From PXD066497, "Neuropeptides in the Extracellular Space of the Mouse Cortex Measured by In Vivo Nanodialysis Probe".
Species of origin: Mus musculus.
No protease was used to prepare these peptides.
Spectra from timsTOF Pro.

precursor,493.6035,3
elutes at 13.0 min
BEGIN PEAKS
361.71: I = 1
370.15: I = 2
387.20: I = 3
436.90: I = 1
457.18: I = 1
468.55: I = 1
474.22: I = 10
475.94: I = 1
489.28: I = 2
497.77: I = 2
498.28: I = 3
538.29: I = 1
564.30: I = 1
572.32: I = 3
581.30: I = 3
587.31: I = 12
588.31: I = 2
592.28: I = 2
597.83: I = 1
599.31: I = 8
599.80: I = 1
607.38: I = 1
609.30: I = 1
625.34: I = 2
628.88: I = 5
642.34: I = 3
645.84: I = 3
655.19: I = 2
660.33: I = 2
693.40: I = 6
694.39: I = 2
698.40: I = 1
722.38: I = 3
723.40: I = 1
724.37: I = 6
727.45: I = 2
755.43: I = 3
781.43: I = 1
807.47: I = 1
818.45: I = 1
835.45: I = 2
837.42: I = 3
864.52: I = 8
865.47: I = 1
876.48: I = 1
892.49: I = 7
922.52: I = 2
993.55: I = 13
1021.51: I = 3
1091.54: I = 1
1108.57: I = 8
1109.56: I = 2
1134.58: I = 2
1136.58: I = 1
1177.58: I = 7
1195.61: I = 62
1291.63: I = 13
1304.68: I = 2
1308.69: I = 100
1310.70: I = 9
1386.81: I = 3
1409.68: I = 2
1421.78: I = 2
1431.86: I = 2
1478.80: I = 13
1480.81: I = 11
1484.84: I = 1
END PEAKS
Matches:
- GLLSDRLHISPDR	very strong
Modified residues: none
Matched intensity: 63%
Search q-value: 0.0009
From protein: Macrophage migration inhibitory factor (Mif, P34884)
Measured neutral mass: 1477.789 Da
Order not shown by the fragments: R6-L7, P11-D12
Peak labels: 387.20 y3 | 474.22 y4 | 587.31 y5 | 724.37 y6 | 993.55 y8 | 1108.57 y9 | 1195.61 y10 | 1308.69 y11 | 436.90 y11+++ | 1421.78 y12 | 755.43 b7 | 892.49 b8 | 1304.68 b12 | 1091.54 y9-NH3 | 645.84 y11-H2O++ | 538.29 b10-NH3++ | 1478.80 precursor